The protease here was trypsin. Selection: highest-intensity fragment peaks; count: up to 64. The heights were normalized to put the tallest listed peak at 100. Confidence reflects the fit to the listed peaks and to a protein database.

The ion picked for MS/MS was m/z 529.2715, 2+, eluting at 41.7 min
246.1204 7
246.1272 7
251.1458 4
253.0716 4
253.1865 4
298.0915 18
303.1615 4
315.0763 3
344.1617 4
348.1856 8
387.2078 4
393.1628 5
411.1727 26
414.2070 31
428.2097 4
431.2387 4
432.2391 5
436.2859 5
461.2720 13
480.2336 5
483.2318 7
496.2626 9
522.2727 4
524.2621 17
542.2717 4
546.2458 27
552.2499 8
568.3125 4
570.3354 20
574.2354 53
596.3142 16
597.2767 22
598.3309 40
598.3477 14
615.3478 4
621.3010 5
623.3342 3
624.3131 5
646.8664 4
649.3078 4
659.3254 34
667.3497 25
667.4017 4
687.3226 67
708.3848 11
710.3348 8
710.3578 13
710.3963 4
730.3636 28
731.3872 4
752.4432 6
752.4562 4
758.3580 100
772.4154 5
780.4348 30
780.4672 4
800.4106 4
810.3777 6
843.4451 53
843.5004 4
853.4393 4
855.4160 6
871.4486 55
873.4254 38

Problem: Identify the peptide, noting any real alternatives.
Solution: {"ALYLHC(cam)LPA": 0.99}

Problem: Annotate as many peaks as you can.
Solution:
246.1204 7 ?
246.1272 7 ?
251.1458 4 ?
253.0716 4 ?
253.1865 4 ?
298.0915 18 ?
303.1615 4 ?
315.0763 3 ?
344.1617 4 ?
348.1856 8 b3
387.2078 4 ?
393.1628 5 ?
411.1727 26 ?
414.2070 31 int(YLH)
428.2097 4 ?
431.2387 4 ?
432.2391 5 ?
436.2859 5 ?
461.2720 13 b4
480.2336 5 ?
483.2318 7 ?
496.2626 9 ?
522.2727 4 ?
524.2621 17 int(LHC(cam)L)
542.2717 4 ?
546.2458 27 ?
552.2499 8 ?
568.3125 4 ?
570.3354 20 a5
574.2354 53 int(YLHC(cam))
596.3142 16 ?
597.2767 22 y5
598.3309 40 b5
598.3477 14 ?
615.3478 4 ?
621.3010 5 ?
623.3342 3 ?
624.3131 5 ?
646.8664 4 ?
649.3078 4 ?
659.3254 34 ?
667.3497 25 ?
667.4017 4 ?
687.3226 67 ?
708.3848 11 ?
710.3348 8 ?
710.3578 13 y6
710.3963 4 ?
730.3636 28 a6
731.3872 4 ?
752.4432 6 ?
752.4562 4 ?
758.3580 100 b6
772.4154 5 ?
780.4348 30 ?
780.4672 4 ?
800.4106 4 ?
810.3777 6 ?
843.4451 53 a7
843.5004 4 ?
853.4393 4 b7-H2O
855.4160 6 ?
871.4486 55 b7
873.4254 38 y7

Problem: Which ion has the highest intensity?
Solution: m/z 758.3580 is b6: the first 6 residues (ALYLHC), charge 1+.

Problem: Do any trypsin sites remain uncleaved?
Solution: Zero.